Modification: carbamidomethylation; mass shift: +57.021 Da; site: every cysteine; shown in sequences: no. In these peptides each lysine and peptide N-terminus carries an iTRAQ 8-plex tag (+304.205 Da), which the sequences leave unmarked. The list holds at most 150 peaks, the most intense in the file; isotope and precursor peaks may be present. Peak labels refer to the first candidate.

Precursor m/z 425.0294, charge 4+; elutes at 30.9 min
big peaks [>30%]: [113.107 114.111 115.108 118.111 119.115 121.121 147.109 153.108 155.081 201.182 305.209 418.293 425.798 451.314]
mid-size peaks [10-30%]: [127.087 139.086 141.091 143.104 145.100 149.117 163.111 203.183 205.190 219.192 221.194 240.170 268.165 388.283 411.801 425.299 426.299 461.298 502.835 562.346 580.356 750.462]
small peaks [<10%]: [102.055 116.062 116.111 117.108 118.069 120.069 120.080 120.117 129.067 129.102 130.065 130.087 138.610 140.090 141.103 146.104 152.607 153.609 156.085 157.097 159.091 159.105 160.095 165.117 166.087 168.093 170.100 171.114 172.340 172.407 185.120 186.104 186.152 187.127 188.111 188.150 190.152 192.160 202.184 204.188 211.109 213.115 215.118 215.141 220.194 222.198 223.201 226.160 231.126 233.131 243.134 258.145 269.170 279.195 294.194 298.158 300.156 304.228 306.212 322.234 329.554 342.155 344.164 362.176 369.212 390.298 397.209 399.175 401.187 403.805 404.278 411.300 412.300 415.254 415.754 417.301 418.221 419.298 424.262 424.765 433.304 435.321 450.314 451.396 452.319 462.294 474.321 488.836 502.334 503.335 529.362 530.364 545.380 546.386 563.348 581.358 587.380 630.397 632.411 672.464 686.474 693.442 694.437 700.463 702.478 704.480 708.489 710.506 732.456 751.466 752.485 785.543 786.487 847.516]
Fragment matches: y1 +K (451.314), y1++ (226.160), y2 +E (580.356), y3 +L (693.442), y4 +G (750.462), y5 +P (847.516), b1 +L (418.293), b3++ +KP (474.321), b4++ +G (502.835), y1-H2O (433.304), y2-H2O (562.346), y4-H2O (732.456), y5-H2O++ (415.254), a1 (390.298), internal PGL (268.165), internal KPG (587.380), internal KPGL (700.463), immonium E (102.055), whole tag (305.209), tag reporter (113.107), tag reporter (114.111), tag reporter (115.108), tag reporter (116.111), tag reporter (117.108), tag reporter (118.111), tag reporter (119.115), tag reporter (120.117), tag reporter (121.121), internal PGL isotope (269.170), whole tag isotope (306.212), y5-H2O++ isotope (415.754), b1 isotope (419.298), y1 isotope (452.319), b4++ isotope (503.335), y2-H2O isotope (563.348), y2 isotope (581.358), y4 isotope (751.466)
Proposed peptides:
* LKPGLEK [99%]
Monoisotopic mass: 1696.1015 Da
Mass error: -7.7 ppm
Explained intensity: 50%
Bond coverage: 6 of 6
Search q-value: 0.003
Species: Capra hircus
Residues the ladder does not order: none

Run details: Biological source: Capra hircus. Recorded for this sample: strain: Anhui white goat; material: ovary; itraq mix: prepubertal and pubertal ovaries. The protease used was trypsin. Instrument | Q Exactive HF.